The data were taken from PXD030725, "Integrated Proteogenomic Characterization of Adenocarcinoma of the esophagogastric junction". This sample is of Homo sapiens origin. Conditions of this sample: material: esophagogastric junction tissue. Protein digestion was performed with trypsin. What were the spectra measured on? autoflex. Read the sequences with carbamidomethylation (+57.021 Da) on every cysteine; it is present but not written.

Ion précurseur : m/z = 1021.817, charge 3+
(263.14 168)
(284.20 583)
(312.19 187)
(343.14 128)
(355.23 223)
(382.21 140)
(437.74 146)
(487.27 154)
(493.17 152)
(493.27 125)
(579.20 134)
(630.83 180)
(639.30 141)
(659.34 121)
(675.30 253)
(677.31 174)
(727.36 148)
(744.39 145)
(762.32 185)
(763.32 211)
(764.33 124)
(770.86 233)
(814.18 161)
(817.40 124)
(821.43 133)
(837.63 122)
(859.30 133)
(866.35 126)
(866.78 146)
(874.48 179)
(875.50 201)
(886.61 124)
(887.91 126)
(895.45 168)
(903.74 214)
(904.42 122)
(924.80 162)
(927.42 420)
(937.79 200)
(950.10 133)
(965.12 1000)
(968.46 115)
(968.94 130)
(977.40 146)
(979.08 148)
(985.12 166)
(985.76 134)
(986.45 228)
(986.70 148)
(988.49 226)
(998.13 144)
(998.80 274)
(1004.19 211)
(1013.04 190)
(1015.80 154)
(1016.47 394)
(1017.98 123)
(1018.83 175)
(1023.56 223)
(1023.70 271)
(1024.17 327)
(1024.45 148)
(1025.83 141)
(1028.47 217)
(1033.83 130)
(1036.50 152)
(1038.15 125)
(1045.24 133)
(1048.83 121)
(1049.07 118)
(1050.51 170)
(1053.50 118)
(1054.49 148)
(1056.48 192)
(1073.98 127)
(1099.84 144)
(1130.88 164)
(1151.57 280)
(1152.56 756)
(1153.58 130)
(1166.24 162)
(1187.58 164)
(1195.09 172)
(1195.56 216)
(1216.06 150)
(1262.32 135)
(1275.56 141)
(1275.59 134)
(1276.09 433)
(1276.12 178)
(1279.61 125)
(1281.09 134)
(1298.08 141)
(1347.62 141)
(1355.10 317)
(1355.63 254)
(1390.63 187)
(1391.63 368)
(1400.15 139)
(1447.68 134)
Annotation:
ion	m/z
b(3)	284.20
b(4)	355.23
y(8)^2	437.74
b(6)	675.30
b(7)	762.32
y(8)	874.48
y(24)^3	927.42
y(25)^3	965.12
y(26)^3	998.13
precursor-H2O^3	1015.80
y(20)^2	1151.57
y(21)^2	1195.09
y(23)^2	1355.10
y(24)^2	1390.63
Leading candidate: AVLACCSPYLFEIFNSDSDPHGISHVK (uncertain)